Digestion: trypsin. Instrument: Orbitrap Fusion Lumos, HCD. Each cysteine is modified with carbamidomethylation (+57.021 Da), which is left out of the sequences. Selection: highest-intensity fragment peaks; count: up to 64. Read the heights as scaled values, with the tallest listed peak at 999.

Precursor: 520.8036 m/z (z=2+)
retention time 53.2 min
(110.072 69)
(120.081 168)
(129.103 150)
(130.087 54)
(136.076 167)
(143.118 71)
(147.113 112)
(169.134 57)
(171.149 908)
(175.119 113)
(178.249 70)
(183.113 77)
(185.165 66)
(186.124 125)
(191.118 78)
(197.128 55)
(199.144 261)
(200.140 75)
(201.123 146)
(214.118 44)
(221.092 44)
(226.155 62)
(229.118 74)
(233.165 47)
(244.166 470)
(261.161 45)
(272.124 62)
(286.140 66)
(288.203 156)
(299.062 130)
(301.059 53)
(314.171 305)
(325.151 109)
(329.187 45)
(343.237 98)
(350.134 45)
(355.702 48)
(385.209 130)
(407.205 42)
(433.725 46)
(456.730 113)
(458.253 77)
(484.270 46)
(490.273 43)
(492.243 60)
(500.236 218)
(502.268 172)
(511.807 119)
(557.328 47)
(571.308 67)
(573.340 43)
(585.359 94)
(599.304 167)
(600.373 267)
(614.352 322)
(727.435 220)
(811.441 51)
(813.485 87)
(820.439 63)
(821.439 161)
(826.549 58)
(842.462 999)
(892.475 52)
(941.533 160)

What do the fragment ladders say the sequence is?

Charge 2+ and m/z 520.8036 put the neutral mass of the precursor at 1039.593 Da.

y ladder (C-terminus first), start = water + proton (19.018):
y1 147.113: +128.095 = K
y2 244.166: +97.053 = P
y3 343.237: +99.071 = V
y5 557.328: +214.091 = tentatively D + V, order unknown
y6 614.352: +57.024 = G
y7 727.435: +113.083 = L/I
y8 842.462: +115.027 = D
y9 941.533: +99.071 = V
What is left from the last y ion to MH+: 99.07 = V

With a proton (1.007) as the starting point, the b ladder from the N-terminus reads:
b2 199.144: +198.137 = a mass that would fit V + V
b3 314.171: +115.027 = D

Reading, N- to C-terminus: VVDLG(214.091 Da)VPK (unresolved stretches are given as masses). Read L as L or I.

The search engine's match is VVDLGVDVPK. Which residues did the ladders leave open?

214.091: VD, 214.095 by calculation
Total: 1039.591 Da calculated, 1039.593 Da from the precursor.

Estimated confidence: 99%
Peak identities: 129.103 -> y1-H2O | 130.087 -> y1-NH3 | 147.113 -> y1 | 169.134 -> int. VP-CO | 171.149 -> a2 | 197.128 -> int. VP | 199.144 -> b2 | 201.123 -> int. DL-CO | 226.155 -> y2-H2O | 229.118 -> int. DL | 244.166 -> y2 | 272.124 -> int. GVD | 286.140 -> int. DLG | 314.171 -> b3 | 343.237 -> y3 | 385.209 -> int. VDLG | 557.328 -> y5 | 614.352 -> y6 | 727.435 -> y7 | 842.462 -> y8 | 941.533 -> y9